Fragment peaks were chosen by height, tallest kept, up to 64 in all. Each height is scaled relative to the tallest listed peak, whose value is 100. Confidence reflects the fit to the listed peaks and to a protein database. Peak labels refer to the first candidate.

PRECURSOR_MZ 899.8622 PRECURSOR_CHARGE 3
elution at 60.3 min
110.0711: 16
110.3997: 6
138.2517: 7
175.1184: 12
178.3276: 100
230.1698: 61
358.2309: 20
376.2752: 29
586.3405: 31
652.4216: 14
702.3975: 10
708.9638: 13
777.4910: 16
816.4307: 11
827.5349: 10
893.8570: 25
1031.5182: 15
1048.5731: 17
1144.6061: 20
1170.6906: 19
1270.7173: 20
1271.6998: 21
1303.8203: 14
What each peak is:
m/z 110.0711: Imm-H
m/z 230.1698: cleaved tag
m/z 358.2309: b1
m/z 376.2752: y1
m/z 586.3405: b3
m/z 652.4216: y7²⁺
m/z 702.3975: NTK(tmt)E internal
m/z 708.9638: y8²⁺
m/z 777.4910: y9²⁺
m/z 816.4307: b5
m/z 893.8570: parent-H2O³⁺
m/z 1031.5182: b7
m/z 1048.5731: b14²⁺
m/z 1144.6061: b8
m/z 1170.6906: y16²⁺
Peptide call: (tmt)-QLDTETNLHLNTK(tmt)ELLK(tmt)
Posterior probability: 99%
Mods: a TMT 6/10/11-plex tag on the N-terminus, a TMT 6/10/11-plex tag on K13 and a TMT 6/10/11-plex tag on K17
Elemental formula: C111[13C]12H208N27[15N]3O36
Monoisotopic mass: 2696.5681 Da
Mass error: -1.2 ppm
Cleavages seen: 9 of 16
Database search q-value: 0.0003
Residues whose order the peaks leave open: L2-D3, T4-E5, T6-N7, N11-E14

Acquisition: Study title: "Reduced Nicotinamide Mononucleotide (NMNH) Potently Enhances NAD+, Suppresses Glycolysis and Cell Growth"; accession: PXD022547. Source organism: Homo sapiens. The peptides come from proteins digested with trypsin. Acquisition: HCD on Orbitrap Fusion Lumos.